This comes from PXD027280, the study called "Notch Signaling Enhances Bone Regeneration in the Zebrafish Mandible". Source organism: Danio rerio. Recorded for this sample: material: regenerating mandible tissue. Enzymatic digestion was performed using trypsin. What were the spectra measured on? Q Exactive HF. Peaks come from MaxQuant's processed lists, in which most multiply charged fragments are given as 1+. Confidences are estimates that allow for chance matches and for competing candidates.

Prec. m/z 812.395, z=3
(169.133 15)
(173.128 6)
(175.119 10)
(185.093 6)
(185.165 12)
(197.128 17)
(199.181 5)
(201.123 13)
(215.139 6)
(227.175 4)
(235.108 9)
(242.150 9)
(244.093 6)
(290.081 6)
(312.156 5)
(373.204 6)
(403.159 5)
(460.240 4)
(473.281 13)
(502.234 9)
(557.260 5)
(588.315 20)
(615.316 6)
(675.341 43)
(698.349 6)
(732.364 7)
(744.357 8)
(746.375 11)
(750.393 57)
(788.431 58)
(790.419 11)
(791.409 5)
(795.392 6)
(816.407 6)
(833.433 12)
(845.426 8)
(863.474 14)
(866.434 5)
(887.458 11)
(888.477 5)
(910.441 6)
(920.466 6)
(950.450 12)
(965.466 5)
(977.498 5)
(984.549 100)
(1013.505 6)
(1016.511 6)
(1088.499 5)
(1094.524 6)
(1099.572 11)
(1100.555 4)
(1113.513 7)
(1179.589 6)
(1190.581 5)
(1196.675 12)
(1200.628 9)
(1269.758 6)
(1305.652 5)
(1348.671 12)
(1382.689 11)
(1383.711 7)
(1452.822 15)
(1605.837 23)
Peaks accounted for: y1+ +R 175.119, y4+ +ALN 473.281, y5+ +D 588.315, y6+ +S 675.341, y7+ +L 788.431, y9+ +PV 984.549, y10+ +D 1099.572, y11+ +T 1200.628, b4+ 502.234, b5+ +L 615.316, b9+ 1088.499, b6-H2O+ 698.349, a2+ 185.165, internal DPV 312.156
ID: LVC(+57.02)ELTEQDFTDPVLSDALNR (secure)
Mods: carbamidomethylation on C3; Chemical formula: C104H167N27O38S; Calculated monoisotopic mass: 2434.1686 Da; Protein match: Farnesyl pyrophosphate synthase (fdps, Q4V916); Neutral mass: 2434.163 Da; Order taken from the database: L1-E4, T6-D9, P13-V14, A18-N20